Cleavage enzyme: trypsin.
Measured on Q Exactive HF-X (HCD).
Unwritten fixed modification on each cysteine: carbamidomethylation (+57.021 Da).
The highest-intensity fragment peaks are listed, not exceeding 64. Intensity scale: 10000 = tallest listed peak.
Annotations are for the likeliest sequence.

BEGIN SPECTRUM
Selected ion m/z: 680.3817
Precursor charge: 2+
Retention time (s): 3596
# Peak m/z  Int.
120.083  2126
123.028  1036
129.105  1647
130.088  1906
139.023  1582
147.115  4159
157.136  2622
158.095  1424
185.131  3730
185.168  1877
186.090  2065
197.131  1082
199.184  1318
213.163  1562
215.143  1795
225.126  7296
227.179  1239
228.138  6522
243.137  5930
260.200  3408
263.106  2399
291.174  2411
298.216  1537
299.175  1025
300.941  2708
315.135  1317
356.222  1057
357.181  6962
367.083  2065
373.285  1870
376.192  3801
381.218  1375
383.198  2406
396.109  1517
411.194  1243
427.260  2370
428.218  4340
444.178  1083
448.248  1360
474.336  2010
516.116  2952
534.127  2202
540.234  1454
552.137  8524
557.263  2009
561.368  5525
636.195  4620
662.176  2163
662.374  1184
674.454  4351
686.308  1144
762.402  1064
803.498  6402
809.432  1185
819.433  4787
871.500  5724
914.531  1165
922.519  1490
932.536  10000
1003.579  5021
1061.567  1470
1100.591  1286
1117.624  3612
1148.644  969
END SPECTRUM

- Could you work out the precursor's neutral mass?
  It is 1358.749 Da, since (m/z − 1.00728) × 2 gives that value.

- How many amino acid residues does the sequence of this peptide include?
  It contains 12 residues.

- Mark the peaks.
  * 129.11 = y1-H2O
* 130.09 = y1-NH3
* 147.12 = y1
* 158.10 = internal-NA-CO
* 186.09 = internal-NA
* 199.18 = internal-II-CO
* 215.14 = a2
* 225.13 = b2-H2O
* 227.18 = internal-II
* 228.14 = internal-IN
* 243.14 = b2
* 260.20 = y2
* 299.18 = internal-INA
* 315.14 = internal-NAE
* 357.18 = b3
* 373.29 = y3
* 411.19 = b4-NH3
* 428.22 = b4
* 444.18 = internal-NAEE
* 474.34 = y4
* 540.23 = b5-NH3
* 557.26 = b5
* 561.37 = y5
* 674.45 = y6
* 686.31 = b6
* 803.50 = y7
* 914.53 = y8-H2O
* 932.54 = y8
* 1003.58 = y9
* 1100.59 = y10-NH3
* 1117.62 = y10

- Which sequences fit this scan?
  [+42.0106]-SINAEEISTIIK 0.99

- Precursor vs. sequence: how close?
  Error in ppm: +14.4 (calculated m/z 680.3719).